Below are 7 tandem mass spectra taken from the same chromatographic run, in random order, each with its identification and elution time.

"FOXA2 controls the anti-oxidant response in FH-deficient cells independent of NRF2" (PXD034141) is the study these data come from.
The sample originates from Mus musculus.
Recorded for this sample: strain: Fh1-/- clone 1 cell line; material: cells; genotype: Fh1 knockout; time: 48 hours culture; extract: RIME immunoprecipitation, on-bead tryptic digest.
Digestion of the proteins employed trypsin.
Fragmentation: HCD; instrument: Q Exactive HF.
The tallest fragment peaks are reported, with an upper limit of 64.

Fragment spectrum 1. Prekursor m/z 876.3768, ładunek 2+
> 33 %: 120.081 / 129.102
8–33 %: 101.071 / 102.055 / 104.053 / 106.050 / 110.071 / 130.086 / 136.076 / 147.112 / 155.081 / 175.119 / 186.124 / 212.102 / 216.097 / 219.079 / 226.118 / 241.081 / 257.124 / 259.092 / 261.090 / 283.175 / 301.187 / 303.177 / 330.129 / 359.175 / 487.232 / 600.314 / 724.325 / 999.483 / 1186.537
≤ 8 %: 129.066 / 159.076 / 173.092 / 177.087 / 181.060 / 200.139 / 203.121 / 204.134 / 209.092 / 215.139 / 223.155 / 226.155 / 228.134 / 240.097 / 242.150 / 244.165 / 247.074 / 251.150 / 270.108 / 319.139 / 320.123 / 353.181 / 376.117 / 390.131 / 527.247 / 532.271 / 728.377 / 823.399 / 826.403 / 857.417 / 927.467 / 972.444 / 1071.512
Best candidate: MVQQLQEDVDMEEAS, 0.99
Marked peaks: imm Q (101.071); imm E (102.055); imm M (104.053); y1 (106.050); y2-H2O (159.076); y2 (177.087); a2 (203.121); b3 (359.175); b4 (487.232); b5 (600.314); b6 (728.377); b7 (857.417); b8 (972.444); b9 (1071.512); b10 (1186.537)
RT (min): 59.0

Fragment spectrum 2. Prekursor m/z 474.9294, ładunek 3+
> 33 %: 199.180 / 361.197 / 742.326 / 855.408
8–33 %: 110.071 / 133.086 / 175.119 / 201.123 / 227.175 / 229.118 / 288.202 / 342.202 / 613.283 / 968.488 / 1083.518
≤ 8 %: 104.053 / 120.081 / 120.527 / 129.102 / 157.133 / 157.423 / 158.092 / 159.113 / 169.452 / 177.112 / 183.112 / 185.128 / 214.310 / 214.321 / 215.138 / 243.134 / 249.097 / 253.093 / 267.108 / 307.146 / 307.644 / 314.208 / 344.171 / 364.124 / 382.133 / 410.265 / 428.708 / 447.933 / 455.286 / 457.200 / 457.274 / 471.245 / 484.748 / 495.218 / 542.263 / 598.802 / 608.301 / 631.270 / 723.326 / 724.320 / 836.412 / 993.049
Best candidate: ILLDILEHDWR, 0.99
Marked peaks: imm H (110.071); y1-NH3 (158.092); y1 (175.119); a2 (199.180); internal-LD-CO (201.123); internal-LE-CO (215.138); b2 (227.175); internal-LD (229.118); internal-LE (243.134); internal-EH-H2O (249.097); internal-HD (253.093); internal-EH (267.108); y4++ (307.146); internal-LLD (342.202); y2-NH3 (344.171); y2 (361.197); internal-EHD-H2O (364.124); internal-EHD (382.133); b4 (455.286); internal-DILE (471.245); y7++ (484.748); internal-LEHD (495.218); y8++ (542.263); y9++ (598.802); y4 (613.283); y5-H2O (724.320); y5 (742.326); y6 (855.408); y7 (968.488); y8 (1083.518)
RT (min): 72.5

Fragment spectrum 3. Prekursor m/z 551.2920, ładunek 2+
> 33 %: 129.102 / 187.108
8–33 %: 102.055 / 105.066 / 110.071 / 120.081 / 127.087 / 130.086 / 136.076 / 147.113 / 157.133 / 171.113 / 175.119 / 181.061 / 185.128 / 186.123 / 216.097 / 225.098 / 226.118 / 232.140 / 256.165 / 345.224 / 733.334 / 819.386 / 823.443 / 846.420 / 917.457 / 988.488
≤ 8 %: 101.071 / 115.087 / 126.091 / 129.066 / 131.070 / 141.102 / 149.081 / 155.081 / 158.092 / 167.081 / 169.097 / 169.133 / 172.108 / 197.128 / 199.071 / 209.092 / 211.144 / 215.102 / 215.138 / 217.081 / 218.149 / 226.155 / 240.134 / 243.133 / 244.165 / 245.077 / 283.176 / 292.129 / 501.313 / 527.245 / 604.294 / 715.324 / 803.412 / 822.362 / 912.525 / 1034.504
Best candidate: LAALEQEEAK, 0.99
Marked peaks: imm Q (101.071); imm E (102.055); y1-H2O (129.102); y1-NH3 (130.086); y1 (147.113); a2 (157.133); b2 (185.128); y2 (218.149); b3 (256.165); y5 (604.294); y6-H2O (715.324); y6 (733.334); y7 (846.420); y8 (917.457); y9 (988.488)
RT (min): 30.8

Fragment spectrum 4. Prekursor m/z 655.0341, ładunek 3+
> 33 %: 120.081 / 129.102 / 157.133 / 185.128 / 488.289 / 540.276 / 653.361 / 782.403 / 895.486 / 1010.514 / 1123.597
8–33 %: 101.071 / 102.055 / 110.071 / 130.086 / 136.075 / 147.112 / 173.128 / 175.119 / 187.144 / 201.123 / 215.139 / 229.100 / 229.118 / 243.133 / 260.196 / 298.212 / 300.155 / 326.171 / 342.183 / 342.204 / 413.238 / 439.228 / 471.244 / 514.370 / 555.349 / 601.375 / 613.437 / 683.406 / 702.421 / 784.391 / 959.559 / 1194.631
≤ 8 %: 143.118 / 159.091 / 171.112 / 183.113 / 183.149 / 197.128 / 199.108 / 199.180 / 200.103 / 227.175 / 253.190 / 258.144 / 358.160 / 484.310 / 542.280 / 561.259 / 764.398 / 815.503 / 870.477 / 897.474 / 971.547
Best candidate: KELLAQFSSGSLTLPMLK, 0.99
Marked peaks: imm Q (101.071); imm E (102.055); imm F (120.081); y1-H2O (129.102); y1-NH3 (130.086); y1 (147.112); b2 (258.144); y2 (260.196); internal-LLA (298.212); internal-LPM (342.183); b6++ (342.204); b4 (484.310); y4 (488.289); b5 (555.349); y5 (601.375); b6 (683.406); y6 (702.421); y7 (815.503); y9 (959.559)
RT (min): 71.7

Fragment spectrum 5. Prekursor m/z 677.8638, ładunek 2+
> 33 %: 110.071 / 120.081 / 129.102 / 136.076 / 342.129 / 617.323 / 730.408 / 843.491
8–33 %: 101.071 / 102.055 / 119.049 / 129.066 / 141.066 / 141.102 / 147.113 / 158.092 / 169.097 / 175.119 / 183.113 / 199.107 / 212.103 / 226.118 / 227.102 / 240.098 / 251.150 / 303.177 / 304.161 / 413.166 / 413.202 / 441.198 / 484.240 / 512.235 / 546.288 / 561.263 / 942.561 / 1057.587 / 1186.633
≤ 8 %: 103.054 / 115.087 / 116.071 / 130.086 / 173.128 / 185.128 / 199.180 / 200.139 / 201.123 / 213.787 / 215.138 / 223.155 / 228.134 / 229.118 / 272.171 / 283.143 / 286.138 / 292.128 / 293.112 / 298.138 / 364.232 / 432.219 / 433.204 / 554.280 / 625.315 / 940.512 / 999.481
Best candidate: APEDVILALEER, 0.99
Marked peaks: imm E (102.055); a2 (141.102); y1-NH3 (158.092); b2 (169.097); y1 (175.119); b3 (298.138); y2 (304.161); internal-PED (342.129); b4 (413.166); y3 (433.204); internal-PEDV (441.198); a5 (484.240); b5 (512.235); y4 (546.288); internal-PEDVI (554.280); y5 (617.323); b6 (625.315); y6 (730.408); y7 (843.491); y8 (942.561); y9 (1057.587); y10 (1186.633)
RT (min): 68.7

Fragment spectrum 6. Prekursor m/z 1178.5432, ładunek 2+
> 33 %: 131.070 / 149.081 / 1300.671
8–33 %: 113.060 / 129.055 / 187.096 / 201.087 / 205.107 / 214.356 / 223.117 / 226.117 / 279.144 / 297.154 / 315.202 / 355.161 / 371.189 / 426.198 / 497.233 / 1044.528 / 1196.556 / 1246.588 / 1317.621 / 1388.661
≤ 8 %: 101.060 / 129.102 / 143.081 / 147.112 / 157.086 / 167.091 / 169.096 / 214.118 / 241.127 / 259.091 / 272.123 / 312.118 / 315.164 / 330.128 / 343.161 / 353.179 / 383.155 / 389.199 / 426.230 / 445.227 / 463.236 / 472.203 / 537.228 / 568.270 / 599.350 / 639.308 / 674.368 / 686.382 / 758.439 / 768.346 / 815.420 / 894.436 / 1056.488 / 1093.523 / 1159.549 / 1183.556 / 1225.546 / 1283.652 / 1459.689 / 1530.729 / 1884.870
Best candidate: AAAEEPQEAAAASDGTAESGVQPAK, 0.99
Marked peaks: y1-H2O (129.102); b2 (143.081); y1 (147.112); b3 (214.118); internal-AAE (272.123); internal-QPA (297.154); internal-AEE-H2O (312.118); a4 (315.164); y3 (315.202); internal-AEE (330.128); b4 (343.161); internal-EPQ (355.161); internal-PQEA (426.198); y4-NH3 (426.230); b5 (472.203); internal-PQEAA (497.233); internal-PQEAAA (568.270); y6 (599.350); y7 (686.382); y8 (815.420); y11 (1044.528); y12 (1159.549); y13 (1246.588); y14 (1317.621); y15 (1388.661); y16 (1459.689); y17 (1530.729); y20 (1884.870)
RT (min): 37.8

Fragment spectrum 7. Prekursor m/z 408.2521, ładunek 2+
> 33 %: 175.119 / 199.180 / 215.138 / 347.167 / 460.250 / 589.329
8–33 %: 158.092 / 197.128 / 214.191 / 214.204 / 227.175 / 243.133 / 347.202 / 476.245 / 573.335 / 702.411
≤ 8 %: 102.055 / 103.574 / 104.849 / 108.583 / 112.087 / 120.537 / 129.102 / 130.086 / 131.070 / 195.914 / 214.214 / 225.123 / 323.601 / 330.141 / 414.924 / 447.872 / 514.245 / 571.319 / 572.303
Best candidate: LLLEATR, 0.99
Marked peaks: imm E (102.055); imm R-NH3 (112.087); y1-NH3 (158.092); y1 (175.119); a2 (199.180); internal-LE-CO (215.138); internal-LE-H2O (225.123); b2 (227.175); internal-LE (243.133); y3 (347.202); y4 (476.245); y5-H2O (571.319); y5-NH3 (572.303); y5 (589.329); y6 (702.411)
RT (min): 37.9